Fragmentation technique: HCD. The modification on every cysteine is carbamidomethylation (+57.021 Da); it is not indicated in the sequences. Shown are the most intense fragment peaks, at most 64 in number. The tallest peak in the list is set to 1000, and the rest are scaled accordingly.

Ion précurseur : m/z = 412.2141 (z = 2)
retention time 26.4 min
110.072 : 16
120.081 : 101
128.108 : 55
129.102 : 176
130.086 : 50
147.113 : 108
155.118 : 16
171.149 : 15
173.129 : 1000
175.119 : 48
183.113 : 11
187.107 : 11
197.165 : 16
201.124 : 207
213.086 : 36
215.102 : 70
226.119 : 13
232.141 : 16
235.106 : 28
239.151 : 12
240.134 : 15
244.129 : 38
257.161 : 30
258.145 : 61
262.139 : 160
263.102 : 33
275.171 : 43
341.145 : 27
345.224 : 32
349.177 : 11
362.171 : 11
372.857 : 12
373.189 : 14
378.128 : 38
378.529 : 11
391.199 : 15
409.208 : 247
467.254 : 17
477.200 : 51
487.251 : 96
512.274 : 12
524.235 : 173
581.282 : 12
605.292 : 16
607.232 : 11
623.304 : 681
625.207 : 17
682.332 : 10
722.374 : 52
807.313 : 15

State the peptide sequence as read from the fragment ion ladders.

Precursor neutral mass is 822.414 Da (m/z 412.2141, charge state 2+).

y series, reading in from the C-terminus, initial value water plus a proton (19.018):
y1 147.113: +128.095 = K
y2 262.139: +115.026 = D
y3 409.208: +147.069 = F
y4 524.235: +115.027 = D
y5 623.304: +99.069 = V
y6 722.374: +99.070 = V
From the end of the y ladder to the whole peptide (MH+): 101.05 = T

Answer: the peptide is TVVDFDK, with calculated mass 822.412 Da.

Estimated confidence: very high
Annotation: 173.129 a2, 623.304 y5, 409.208 y3, 201.124 b2, 129.102 y1-H2O, 524.235 y4, 262.139 y2, 147.113 y1, 120.081 imm(F), 215.102 int. VD, 722.374 y6, 477.200 int. VDFD, 130.086 y1-NH3, 244.129 y2-H2O, 378.128 int. DFD, 263.102 int. DF, 235.106 int. DF-CO, 605.292 y5-H2O, 391.199 y3-H2O, 187.107 int. VD-CO, 183.113 b2-H2O, 362.171 int. VDF